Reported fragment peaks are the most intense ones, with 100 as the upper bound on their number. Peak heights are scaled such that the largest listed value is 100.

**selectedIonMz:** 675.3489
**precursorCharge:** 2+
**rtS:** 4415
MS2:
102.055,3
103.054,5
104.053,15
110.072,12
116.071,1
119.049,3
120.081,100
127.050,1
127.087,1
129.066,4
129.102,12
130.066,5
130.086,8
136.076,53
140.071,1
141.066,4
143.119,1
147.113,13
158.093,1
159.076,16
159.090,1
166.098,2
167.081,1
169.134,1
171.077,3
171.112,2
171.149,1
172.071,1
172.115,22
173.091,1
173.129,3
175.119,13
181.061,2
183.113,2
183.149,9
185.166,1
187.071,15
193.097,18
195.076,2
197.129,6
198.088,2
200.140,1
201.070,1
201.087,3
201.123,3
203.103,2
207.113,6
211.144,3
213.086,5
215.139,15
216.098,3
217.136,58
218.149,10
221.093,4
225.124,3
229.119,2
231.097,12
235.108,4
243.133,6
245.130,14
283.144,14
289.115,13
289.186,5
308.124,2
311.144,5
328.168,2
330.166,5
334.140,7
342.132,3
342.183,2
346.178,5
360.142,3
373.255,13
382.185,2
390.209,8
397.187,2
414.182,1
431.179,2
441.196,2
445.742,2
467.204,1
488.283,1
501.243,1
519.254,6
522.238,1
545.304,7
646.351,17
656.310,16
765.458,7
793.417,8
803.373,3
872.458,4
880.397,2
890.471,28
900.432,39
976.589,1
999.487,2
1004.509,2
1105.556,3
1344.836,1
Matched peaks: 175.12 y(1) +R; 373.26 y(3) +VV; 488.28 y(4) +D; 545.30 y(5) +G; 646.35 y(6) +T; 793.42 y(7) +F; 890.47 y(8) +P; 445.74 y(8)++; 1004.51 y(9) +N; 1105.56 y(10) +T; 245.13 b(2) +MI; 346.18 b(3) +T; 158.09 y(1)-NH3; 872.46 y(8)-H2O; 328.17 b(3)-H2O; 217.14 a(2); 104.05 M immonium; 120.08 F immonium
Peptide matches:
1) MITNPFTGDVVR: 0.99
Calculated monoisotopic mass: 1348.6809 Da; Error: +1.7 ppm; Protein match: Sigma-54 interaction domain protein (BG04_4476, A0A0B6APH4); Position in protein: 156-167
Likely co-fragmented peptide: DAFYAETEVVPFHESAGR/3 at m/z 675.65, with 187.07 b(2); 334.14 b(3); 390.21 y(4); 519.25 y(5); 656.31 y(6); 803.37 y(7); 900.43 y(8)

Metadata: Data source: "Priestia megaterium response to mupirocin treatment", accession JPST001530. Taxon: Priestia megaterium NBRC 15308 = ATCC 14581. Recorded for this sample: strain: NBRC 15308 (ATCC 14581). Digestion protease: trypsin. The instrument in this experiment was Q Exactive.